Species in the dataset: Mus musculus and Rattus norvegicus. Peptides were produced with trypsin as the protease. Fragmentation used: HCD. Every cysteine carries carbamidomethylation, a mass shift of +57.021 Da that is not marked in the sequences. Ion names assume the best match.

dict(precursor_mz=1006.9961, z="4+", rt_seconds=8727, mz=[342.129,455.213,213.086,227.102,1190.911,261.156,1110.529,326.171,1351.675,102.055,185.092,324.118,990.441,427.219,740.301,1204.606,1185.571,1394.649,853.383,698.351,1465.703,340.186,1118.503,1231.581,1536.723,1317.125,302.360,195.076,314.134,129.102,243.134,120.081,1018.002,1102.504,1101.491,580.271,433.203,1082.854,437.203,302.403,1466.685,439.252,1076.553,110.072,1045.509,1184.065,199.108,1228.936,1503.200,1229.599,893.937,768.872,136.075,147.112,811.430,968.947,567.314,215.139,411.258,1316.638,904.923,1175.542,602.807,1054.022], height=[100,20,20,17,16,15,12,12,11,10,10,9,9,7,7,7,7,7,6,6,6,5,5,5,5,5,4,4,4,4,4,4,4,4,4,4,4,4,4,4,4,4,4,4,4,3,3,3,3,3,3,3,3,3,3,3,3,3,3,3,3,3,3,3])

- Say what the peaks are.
  102.055 = immonium E, 110.072 = immonium H, 120.081 = immonium F, 129.102 = y1-H2O, 136.075 = immonium Y, 147.112 = y1, 185.092 = a2, 195.076 = b2-H2O, 199.108 = PE-CO internal, 213.086 = b2, 215.139 = EL-CO internal, 227.102 = PE internal, 243.134 = EL internal, 261.156 = y2, 314.134 = a3, 324.118 = b3-H2O, 326.171 = PEV internal, 340.186 = PEL internal, 342.129 = b3, 427.219 = a4, 433.203 = y4, 437.203 = b4-H2O, 439.252 = LPEV internal, 455.213 = b4, 567.314 = PEVIQ internal, 580.271 = y5, 698.351 = PEVIQM internal, 740.301 = y6, 768.872 = y13++, 853.383 = y7, 904.923 = y16++, 968.947 = y17++, 990.441 = y8, 1110.529 = y20++, 1118.503 = y9, 1175.542 = y21-NH3++, 1184.065 = y21++, 1190.911 = y31+++, 1231.581 = y10, 1394.649 = y11, 1536.723 = y13

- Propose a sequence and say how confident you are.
    DPELPEVIQMLQHQFPSVQSNAAAYLQHLCFGDNK (0.90)

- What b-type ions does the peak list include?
  b2, b3 and b4.

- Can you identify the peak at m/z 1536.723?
  m/z 1536.723 represents y13, namely the last 13 residues (AAYLQHLCFGDNK), charge 1+.